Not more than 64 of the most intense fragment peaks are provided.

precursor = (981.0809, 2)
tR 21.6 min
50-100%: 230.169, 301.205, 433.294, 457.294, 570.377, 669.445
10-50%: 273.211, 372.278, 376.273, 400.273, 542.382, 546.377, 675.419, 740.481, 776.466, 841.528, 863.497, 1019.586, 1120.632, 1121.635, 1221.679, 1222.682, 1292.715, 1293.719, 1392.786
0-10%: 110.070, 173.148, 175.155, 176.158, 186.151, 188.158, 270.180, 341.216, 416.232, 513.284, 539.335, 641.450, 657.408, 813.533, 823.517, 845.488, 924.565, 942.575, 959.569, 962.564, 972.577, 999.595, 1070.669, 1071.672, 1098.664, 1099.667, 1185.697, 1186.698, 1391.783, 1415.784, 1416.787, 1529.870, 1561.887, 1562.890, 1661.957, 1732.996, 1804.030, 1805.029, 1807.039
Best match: (tmt)-AVGIVATTGVSTEIGK(tmt) (99%)
Modifications: a TMT 6/10/11-plex tag on the N-terminus and a TMT 6/10/11-plex tag on K16 | Formula: C81[13C]8H155N19[15N]2O27 | Calculated monoisotopic mass: 1960.1610 Da | Intensity explained: 89% | Cleavages seen: 15 of 15 | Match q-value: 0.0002 | Measured neutral mass: 1960.147 Da
Fragment annotation:
- 230.169: cleaved tag
- 270.180: VGI internal
- 273.211: a1
- 301.205: b1
- 341.216: GIVA internal
- 372.278: a2
- 376.273: y1
- 400.273: b2
- 433.294: y2
- 457.294: b3
- 542.382: a4
- 546.377: y3
- 570.377: b4
- 641.450: a5
- 657.408: y4-H2O
- 669.445: b5
- 675.419: y4
- 740.481: b6
- 776.466: y5
- 813.533: a7
- 823.517: b7-H2O
- 841.528: b7
- 845.488: y6-H2O
- 863.497: y6
- 924.565: b8-H2O
- 942.575: b8
- 962.564: y7
- 999.595: b9
- 1019.586: y8
- 1070.669: a10
- 1071.672: a10 M+1
- 1098.664: b10
- 1099.667: b10 M+1
- 1120.632: y9
- 1121.635: y9 M+1
- 1185.697: b11
- 1186.698: b11 M+1
- 1221.679: y10
- 1222.682: y10 M+1
- 1292.715: y11
- 1293.719: y11 M+1
- 1391.783: y12
- 1415.784: b13
- 1561.887: y14

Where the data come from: Enzymatic digestion was performed using trypsin. The fragmentation method was HCD.